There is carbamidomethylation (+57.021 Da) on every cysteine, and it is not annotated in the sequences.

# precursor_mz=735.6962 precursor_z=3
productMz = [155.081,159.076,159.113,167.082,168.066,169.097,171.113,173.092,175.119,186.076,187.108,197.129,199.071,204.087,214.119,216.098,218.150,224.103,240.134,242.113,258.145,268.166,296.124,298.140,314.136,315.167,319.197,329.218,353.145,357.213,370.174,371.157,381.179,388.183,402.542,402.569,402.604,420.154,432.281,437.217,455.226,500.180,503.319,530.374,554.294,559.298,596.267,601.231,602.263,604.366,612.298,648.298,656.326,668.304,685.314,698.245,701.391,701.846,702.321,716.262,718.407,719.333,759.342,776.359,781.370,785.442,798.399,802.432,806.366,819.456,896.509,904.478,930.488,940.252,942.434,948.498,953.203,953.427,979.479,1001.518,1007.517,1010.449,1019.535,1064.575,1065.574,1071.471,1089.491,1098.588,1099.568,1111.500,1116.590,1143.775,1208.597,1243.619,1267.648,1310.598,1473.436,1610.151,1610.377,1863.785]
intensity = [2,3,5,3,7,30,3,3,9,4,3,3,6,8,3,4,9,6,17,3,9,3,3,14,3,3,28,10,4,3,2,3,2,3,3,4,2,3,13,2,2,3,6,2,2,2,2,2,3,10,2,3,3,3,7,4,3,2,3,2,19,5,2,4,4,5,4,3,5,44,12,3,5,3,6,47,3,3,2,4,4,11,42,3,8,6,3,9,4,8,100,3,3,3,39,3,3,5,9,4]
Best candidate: VSAVNTM(ox)GPSEPAETNTAITAK, probability 99%
Modified residues: oxidation on M7; Precursor error: +1.7 ppm; Intensity explained: 65%; Backbone bonds with an ion: 15 of 21; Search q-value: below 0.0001
Marked peaks:
- GP internal, 155.081
- SA internal, 159.076
- a2, 159.113
- b2-H2O, 169.097
- AV internal, 171.113
- TA internal, 173.092
- b2, 187.108
- VN internal, 214.119
- NT internal, 216.098
- y2, 218.150
- GPS-H2O internal, 224.103
- b3-H2O, 240.134
- GPS internal, 242.113
- b3, 258.145
- PSE-H2O internal, 296.124
- EPA internal, 298.140
- PSE internal, 314.136
- VNT internal, 315.167
- y3, 319.197
- a4, 329.218
- b4, 357.213
- GPSE internal, 371.157
- TNTA internal, 388.183
- NTM(ox)G internal, 420.154
- y4, 432.281
- y5, 503.319
- b6-H2O, 554.294
- y6, 604.366
- y7, 718.407
- b7, 719.333
- b8, 776.359
- y8-NH3, 802.432
- y8, 819.456
- y9-H2O, 930.488
- b10-H2O, 942.434
- y9, 948.498
- y10-H2O, 1001.518
- y10, 1019.535
- b11-H2O, 1071.471
- b11, 1089.491
- y11-H2O, 1098.588
- y11-NH3, 1099.568
- y11, 1116.590

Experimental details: Organism(s): Schistosoma mansoni. Protease for the digest: trypsin.